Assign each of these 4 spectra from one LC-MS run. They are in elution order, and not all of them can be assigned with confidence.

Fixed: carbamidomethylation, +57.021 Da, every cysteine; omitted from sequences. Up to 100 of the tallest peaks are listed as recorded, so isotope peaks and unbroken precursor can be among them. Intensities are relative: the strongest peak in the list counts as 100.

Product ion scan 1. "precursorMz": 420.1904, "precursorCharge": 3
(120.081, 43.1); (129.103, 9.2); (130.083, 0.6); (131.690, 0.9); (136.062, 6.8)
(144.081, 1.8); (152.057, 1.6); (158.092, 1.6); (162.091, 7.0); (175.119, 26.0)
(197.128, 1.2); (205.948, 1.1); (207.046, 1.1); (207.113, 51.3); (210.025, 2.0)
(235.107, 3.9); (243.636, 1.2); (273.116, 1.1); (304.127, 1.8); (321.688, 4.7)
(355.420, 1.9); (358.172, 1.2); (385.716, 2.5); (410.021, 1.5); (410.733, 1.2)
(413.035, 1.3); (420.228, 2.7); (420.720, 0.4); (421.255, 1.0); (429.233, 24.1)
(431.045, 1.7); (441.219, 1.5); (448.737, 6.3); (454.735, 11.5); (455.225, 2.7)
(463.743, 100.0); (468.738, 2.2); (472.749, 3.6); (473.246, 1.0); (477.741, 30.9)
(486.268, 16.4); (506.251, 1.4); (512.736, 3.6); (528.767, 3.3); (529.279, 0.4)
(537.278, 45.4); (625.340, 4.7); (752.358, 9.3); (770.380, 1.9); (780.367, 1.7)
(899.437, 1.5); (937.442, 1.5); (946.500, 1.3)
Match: SFS[+79.9663]SQRPVDR
Estimated confidence: secure, 99%
Also possible: n/a
Modified residues: phosphorylation on S3
Calculated monoisotopic mass: 1257.5503 Da
Explained intensity: 72%
Bond coverage: 6 of 9
Neutral mass: 1257.549 Da
Fragment assignments: 120.081 is Imm-F; 158.092 is y1-NH3; 175.119 is y1; 197.128 is int. PV; 207.113 is a2; 235.107 is b2; 243.636 is y4++; 273.116 is y2-NH3; 304.127 is b3-H3PO4; 321.688 is y5++; 385.716 is y6++; 429.233 is y7++; 463.743 is y8-H3PO4++; 486.268 is y4; 512.736 is y8++; 537.278 is y9-H3PO4++; 625.340 is y5-NH3

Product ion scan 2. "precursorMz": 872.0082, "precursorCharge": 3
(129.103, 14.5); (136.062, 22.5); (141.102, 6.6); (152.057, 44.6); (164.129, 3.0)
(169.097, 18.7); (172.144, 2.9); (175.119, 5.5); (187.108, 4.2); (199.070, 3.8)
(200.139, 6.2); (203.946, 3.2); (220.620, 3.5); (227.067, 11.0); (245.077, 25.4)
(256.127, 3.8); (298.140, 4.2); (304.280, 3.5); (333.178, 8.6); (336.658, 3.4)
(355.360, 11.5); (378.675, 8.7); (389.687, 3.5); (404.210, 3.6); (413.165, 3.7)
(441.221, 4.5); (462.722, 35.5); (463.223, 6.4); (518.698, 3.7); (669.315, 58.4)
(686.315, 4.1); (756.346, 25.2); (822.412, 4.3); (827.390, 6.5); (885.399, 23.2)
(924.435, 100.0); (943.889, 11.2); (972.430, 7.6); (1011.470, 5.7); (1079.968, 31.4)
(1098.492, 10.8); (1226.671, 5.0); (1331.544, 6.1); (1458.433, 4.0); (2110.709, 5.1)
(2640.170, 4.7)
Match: VSTGDTS[+79.9663]PCGTEEDSSPASPMHER
Estimated confidence: favoured, 70%
Also possible: VSTGDT[+79.9663]SPCGTEEDSSPASPMHER [outside chance, 15%]
Neutral mass: 2613.003 Da
Fragment assignments for the leading candidate: 169.097 is b2-H2O; 175.119 is y1; 187.108 is b2; 227.067 is int. ED-H2O; 245.077 is int. ED; 378.675 is y6++; 441.221 is y3; 462.722 is y8++; 463.223 is y8++ isotope; 669.315 is y5; 756.346 is y6; 827.390 is y7; 924.435 is y8; 943.889 is y17++; 1011.470 is y9; 1098.492 is y10

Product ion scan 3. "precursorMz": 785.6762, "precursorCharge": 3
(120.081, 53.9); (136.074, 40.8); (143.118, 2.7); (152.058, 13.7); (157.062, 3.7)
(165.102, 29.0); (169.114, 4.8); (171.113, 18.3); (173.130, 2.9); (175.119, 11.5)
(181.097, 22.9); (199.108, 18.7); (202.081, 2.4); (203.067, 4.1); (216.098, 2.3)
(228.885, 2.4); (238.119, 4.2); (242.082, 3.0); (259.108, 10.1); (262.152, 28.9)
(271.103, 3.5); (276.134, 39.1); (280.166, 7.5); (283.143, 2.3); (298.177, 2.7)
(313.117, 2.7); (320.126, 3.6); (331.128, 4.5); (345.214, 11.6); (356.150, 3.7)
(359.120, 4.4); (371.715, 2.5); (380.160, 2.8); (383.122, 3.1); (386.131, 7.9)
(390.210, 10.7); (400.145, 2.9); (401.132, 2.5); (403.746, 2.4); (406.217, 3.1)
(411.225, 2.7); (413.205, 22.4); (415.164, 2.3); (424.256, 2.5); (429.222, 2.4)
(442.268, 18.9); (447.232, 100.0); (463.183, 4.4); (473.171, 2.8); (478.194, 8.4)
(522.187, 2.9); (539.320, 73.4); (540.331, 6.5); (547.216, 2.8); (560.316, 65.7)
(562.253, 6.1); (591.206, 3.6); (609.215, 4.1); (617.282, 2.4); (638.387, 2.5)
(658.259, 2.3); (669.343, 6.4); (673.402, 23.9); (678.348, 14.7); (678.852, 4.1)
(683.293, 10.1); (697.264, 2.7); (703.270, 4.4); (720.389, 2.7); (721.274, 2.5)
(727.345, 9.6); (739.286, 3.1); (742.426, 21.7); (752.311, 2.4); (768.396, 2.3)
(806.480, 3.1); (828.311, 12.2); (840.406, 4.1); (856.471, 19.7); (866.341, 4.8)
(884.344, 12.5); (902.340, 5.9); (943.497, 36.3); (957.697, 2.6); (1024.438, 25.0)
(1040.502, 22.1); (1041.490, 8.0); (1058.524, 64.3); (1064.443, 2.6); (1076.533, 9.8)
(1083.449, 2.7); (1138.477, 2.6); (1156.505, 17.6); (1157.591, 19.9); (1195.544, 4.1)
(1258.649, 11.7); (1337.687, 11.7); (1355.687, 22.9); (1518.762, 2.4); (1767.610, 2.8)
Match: FQSDSSSYPTVDSNS[+79.9663]LLGQSR
Estimated confidence: secure, 99%
Also possible: n/a
Modified residues: phosphorylation on S15
Calculated monoisotopic mass: 2354.0064 Da
Explained intensity: 68%
Bond coverage: 12 of 20
Neutral mass: 2354.007 Da
Fragment assignments: 120.081 is Imm-F; 136.074 is Imm-Y; 143.118 is int. LG-CO; 171.113 is int. LG; 175.119 is y1; 181.097 is int. PT-H2O; 199.108 is int. PT; 202.081 is int. SN; 203.067 is int. SD; 216.098 is int. QS; 259.108 is b2-NH3; 262.152 is y2; 276.134 is b2; 280.166 is int. PTV-H2O; 298.177 is int. PTV; 313.117 is int. QSD-H2O; 331.128 is int. QSD; 371.715 is y7-H3PO4++; 390.210 is y3; 413.205 is int. PTVD; 429.222 is y4-H2O; 447.232 is y4; 478.194 is b4; 547.216 is b5-H2O; 560.316 is y5; 673.402 is y6; 678.348 is y13-H3PO4++; 678.852 is y13-H3PO4++ isotope; 721.274 is b7-H2O; 727.345 is y13++; 739.286 is b7; 742.426 is y7-H3PO4; 840.406 is y7; 856.471 is y8-H3PO4; 884.344 is b8-H2O; 943.497 is y9-H3PO4; 1024.438 is y9-NH3; 1058.524 is y10-H3PO4; 1138.477 is y10-H2O; 1156.505 is y10; 1157.591 is y11-H3PO4; 1258.649 is y12-H3PO4; 1355.687 is y13-H3PO4; 1518.762 is y14-H3PO4

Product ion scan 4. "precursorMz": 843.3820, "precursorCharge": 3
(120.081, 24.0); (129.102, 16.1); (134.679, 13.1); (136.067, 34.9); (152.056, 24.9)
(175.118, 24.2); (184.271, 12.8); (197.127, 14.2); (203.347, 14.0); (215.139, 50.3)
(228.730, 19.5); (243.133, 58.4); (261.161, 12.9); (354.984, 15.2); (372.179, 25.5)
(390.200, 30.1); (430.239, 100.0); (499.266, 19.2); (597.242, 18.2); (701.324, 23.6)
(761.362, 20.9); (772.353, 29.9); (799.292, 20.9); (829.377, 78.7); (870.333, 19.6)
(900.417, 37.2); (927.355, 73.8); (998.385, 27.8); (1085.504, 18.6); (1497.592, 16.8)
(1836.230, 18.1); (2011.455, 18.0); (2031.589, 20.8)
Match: ELFIEEIQAGSQGQAGASDS[+79.9663]PSAR
Estimated confidence: probable, 90%
Also possible: n/a
Modified residues: phosphorylation on S20
Calculated monoisotopic mass: 2527.1228 Da
Explained intensity: 71%
Bond coverage: 10 of 23
Neutral mass: 2527.124 Da
Fragment assignments: 120.081 is Imm-F; 175.118 is y1; 215.139 is a2; 243.133 is b2; 390.200 is b3; 430.239 is y4; 499.266 is y5-H3PO4; 597.242 is y5; 701.324 is y7-H3PO4; 761.362 is b6; 772.353 is y8-H3PO4; 799.292 is y7; 829.377 is y9-H3PO4; 870.333 is y8; 900.417 is y10-H3PO4; 927.355 is y9; 998.385 is y10; 1085.504 is y12-H3PO4

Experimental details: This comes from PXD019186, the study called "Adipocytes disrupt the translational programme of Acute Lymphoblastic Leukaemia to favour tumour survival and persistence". The sample comes from Homo sapiens. Sample conditions: strain: Nalm-6; material: leukaemia cells isolated from co-culture; health: acute lymphoblastic leukaemia; medium: RPMI 1640 with 10% FBS; extract: phosphopeptides (TiO2 enrichment). Proteolysis: trypsin. Spectra from Q Exactive.